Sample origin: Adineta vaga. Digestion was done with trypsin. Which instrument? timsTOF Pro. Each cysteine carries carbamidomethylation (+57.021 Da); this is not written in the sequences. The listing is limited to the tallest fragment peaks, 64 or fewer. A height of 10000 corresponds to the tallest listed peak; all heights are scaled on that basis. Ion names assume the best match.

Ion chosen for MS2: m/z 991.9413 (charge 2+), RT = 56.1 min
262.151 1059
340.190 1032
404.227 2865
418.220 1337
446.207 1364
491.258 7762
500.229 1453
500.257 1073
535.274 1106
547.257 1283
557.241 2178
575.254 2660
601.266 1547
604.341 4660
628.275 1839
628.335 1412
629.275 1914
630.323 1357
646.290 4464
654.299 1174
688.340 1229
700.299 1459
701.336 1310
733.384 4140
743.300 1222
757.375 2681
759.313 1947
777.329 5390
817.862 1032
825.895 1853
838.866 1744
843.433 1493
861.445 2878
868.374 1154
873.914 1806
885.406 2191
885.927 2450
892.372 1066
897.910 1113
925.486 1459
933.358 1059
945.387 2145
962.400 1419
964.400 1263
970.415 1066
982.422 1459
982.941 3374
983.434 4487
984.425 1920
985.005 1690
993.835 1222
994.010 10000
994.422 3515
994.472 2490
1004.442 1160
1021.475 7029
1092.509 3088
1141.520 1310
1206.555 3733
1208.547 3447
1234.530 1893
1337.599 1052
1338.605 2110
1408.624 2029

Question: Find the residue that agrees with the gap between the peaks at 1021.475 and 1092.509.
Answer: The observed gap, 71.034, agrees with the residue mass of alanine (A), 71.037.

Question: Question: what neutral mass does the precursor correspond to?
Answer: 1981.868 Da, found by subtracting 1.00728 from the m/z and multiplying the difference by 2.

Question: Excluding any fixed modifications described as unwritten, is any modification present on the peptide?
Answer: No reportable modification.

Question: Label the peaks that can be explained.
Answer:
| m/z | ion |
|---|---|
| 262.151 | y(2) |
| 404.227 | y(4) |
| 491.258 | y(5) |
| 604.341 | y(6) |
| 733.384 | y(7) |
| 861.445 | y(8) |
| 1021.475 | y(9) |
| 1092.509 | y(10) |
| 1206.555 | y(11) |
| 1337.599 | y(12) |
| 1408.624 | y(13) |
| 825.895 | y(15) 2+ |
| 897.910 | y(17) 2+ |
| 446.207 | b(5) |
| 575.254 | b(6) |
| 646.290 | b(7) |
| 777.329 | b(8) |
| 962.400 | b(10) |
| 843.433 | y(8)-H2O |
| 1004.442 | y(9)-NH3 |
| 557.241 | b(6)-H2O |
| 628.275 | b(7)-H2O |
| 759.313 | b(8)-H2O |
| 945.387 | b(10)-NH3 |
| 547.257 | a(6) |
| 982.941 | parent-H2O 2+ |
| 983.434 | parent-NH3 2+ |

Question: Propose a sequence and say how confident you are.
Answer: GMGSLEAMNACQELSAASR
Confidence: almost certain, 99%
Other contenders: none

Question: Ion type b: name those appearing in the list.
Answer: b5, b6, b7, b8 and b10.

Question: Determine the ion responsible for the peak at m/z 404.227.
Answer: Peak m/z 404.227 -> y(4): the last 4 residues (AASR), charge 1+.

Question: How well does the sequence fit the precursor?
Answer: The expected m/z is 991.9401, making the error +1.2 ppm.